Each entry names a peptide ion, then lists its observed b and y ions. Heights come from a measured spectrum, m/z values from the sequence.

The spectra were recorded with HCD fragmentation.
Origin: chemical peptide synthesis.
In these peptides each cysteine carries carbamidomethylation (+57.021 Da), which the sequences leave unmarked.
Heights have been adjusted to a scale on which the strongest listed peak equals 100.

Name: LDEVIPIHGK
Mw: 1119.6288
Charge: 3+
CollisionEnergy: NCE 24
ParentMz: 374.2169
peakList:
  147.113: 15  # y1
  204.134: 6  # y2
  229.118: 12  # b2
  276.169: 13  # y5^2
  332.711: 3  # y6^2
  341.193: 14  # y3
  358.161: 22  # b3
  382.245: 11  # y7^2
  454.277: 6  # y4
  457.229: 7  # b4
  459.258: 8  # b8^2
  504.280: 13  # y9^2
  551.330: 100  # y5
  664.414: 14  # y6
  763.482: 3  # y7

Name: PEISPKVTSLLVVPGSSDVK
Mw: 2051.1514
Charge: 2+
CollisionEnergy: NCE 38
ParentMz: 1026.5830
peakList:
  147.113: 13  # y1
  227.103: 41  # b2
  246.181: 17  # y2
  340.187: 12  # b3
  361.208: 3  # y3
  427.219: 10  # b4
  448.240: 7  # y4
  526.803: 1  # b10^2
  535.272: 5  # y5
  592.294: 7  # y6
  652.366: 6  # b6
  689.346: 100  # y7
  751.435: 7  # b7
  788.415: 17  # y8
  852.483: 2  # b8
  887.483: 5  # y9
  1000.567: 2  # y10
  1052.599: 8  # b10
  1165.683: 7  # b11
  1200.683: 2  # y12
  1264.751: 6  # b12
  1301.731: 2  # y13
  1363.820: 4  # b13

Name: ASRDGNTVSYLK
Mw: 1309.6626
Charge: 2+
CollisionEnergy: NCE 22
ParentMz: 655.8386
peakList:
  147.113: 66  # y1
  260.197: 41  # y2
  401.196: 17  # b8^2
  423.260: 22  # y3
  430.204: 17  # b4
  444.712: 18  # b9^2
  510.292: 33  # y4
  526.244: 28  # b10^2
  582.786: 26  # b11^2
  801.385: 35  # b8
  881.473: 15  # y8
  888.417: 36  # b9
  1051.480: 86  # b10
  1164.564: 100  # b11